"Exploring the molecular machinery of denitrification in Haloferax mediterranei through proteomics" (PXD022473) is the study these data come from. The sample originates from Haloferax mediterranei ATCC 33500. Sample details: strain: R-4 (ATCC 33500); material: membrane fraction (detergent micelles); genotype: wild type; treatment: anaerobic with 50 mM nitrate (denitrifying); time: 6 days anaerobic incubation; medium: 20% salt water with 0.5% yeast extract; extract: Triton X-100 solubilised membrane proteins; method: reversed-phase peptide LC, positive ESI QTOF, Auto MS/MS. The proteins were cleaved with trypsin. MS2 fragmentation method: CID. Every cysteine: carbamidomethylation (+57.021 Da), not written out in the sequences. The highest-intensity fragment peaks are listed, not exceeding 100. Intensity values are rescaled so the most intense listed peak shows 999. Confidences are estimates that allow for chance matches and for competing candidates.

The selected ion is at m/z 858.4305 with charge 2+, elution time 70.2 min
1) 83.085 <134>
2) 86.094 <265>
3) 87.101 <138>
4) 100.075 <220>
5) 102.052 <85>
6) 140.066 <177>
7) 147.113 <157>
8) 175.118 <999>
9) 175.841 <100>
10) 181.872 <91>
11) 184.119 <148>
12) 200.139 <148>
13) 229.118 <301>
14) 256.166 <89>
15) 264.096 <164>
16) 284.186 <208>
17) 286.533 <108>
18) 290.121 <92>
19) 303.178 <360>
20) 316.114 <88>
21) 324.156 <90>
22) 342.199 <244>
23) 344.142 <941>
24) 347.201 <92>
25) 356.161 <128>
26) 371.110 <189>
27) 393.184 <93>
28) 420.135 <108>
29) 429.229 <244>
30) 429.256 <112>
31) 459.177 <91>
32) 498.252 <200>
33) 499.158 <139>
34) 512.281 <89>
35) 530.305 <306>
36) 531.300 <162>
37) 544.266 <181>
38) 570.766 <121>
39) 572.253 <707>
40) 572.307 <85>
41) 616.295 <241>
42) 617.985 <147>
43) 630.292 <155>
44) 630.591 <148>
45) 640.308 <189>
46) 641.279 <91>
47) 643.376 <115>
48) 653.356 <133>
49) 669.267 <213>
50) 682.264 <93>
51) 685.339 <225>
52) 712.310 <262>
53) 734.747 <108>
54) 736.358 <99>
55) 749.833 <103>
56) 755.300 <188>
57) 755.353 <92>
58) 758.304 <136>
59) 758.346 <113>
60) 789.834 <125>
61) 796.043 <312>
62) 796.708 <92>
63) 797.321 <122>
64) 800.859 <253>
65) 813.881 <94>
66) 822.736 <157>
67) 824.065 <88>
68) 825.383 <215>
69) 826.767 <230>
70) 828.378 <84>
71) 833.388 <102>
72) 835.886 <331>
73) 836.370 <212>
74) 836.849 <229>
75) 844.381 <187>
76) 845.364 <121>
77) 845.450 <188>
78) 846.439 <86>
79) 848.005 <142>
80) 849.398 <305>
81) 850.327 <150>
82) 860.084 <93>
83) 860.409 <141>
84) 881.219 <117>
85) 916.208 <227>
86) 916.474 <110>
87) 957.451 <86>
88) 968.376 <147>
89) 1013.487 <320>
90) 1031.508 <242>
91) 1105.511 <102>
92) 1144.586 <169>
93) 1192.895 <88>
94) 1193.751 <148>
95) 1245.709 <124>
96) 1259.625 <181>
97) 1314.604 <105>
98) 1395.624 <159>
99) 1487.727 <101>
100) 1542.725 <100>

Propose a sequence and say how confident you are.
LDDLDLS[Formyl]ASDLQVQR (confidence 90%)

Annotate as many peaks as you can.
y1 175.118
b3 344.142
b5 572.253
y2 303.178
y9-H2O 1013.487
y4 530.305
b2 229.118
imm(L/I) 86.094
int(LDL) 342.199
y9 1031.508
b6 685.339
y7 845.450
y11 1259.625
y10 1144.586
y5 643.376
y8 916.474
b12 1314.604
y13 1487.727

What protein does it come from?
Uncharacterized protein (HFX_2220, I3R6P9), residues 2124 to 2138; the same sequence is also encoded elsewhere (other genes: 1).

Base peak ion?
You are looking at y1 at m/z 175.118, which corresponds to the last residue (R), charge 1+.

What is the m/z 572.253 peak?
That's b5 at m/z 572.253, in other words the first 5 residues (LDDLD), charge 1+.

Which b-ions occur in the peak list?
b2, b3, b5, b6 and b12.